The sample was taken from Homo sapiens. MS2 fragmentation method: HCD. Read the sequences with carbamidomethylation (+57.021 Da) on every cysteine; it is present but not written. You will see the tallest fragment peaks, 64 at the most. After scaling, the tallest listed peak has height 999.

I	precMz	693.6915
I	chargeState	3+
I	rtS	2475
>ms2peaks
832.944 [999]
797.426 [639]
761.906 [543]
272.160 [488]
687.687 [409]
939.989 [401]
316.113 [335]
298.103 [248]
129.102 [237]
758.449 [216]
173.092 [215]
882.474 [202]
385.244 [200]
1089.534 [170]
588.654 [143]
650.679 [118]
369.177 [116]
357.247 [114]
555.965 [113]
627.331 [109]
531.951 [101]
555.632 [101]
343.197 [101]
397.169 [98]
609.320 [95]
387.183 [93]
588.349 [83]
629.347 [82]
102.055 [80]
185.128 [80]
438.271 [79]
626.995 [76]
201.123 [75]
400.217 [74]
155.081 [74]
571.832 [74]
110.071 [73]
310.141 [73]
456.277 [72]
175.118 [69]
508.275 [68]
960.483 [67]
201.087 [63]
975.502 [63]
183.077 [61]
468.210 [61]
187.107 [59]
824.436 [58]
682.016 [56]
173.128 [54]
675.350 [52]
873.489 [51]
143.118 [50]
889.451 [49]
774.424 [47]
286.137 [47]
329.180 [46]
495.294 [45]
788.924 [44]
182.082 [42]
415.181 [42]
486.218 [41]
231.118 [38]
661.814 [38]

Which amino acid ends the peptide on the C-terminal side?
Arginine [R].

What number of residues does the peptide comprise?
A total of 19 residues.

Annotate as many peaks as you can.
175.118 (y1 +R), 588.349 (y5), 758.449 (y7 +GI), 571.832 (y10 2+ +RID), 629.347 (y11 2+ +D), 761.906 (y13 2+ +HQ), 797.426 (y14 2+ +A), 832.944 (y15 2+ +A), 882.474 (y16 2+ +V), 588.654 (y16 3+), 939.989 (y17 2+ +D), 626.995 (y17 3+), 975.502 (y18 2+ +A), 650.679 (y18 3+), 201.087 (b2 +EA), 316.113 (b3 +D), 415.181 (b4 +V), 486.218 (b5 +A), 824.436 (y15-NH3 2+), 183.077 (b2-H2O), 298.103 (b3-H2O), 397.169 (b4-H2O), 468.210 (b5-H2O), 102.055 (a1), 173.092 (a2), 687.687 (precursor-H2O 3+), 272.160 (GIT internal), 286.137 (ADV internal), 343.197 (TIQ internal), 385.244 (GITI internal), 456.277 (ITIQ internal), 110.071 (immonium H), 627.331 (y17 3+ iso1)

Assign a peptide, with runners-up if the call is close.
EADVAAHQDRIDGITIQAR
Assignment confidence: 0.99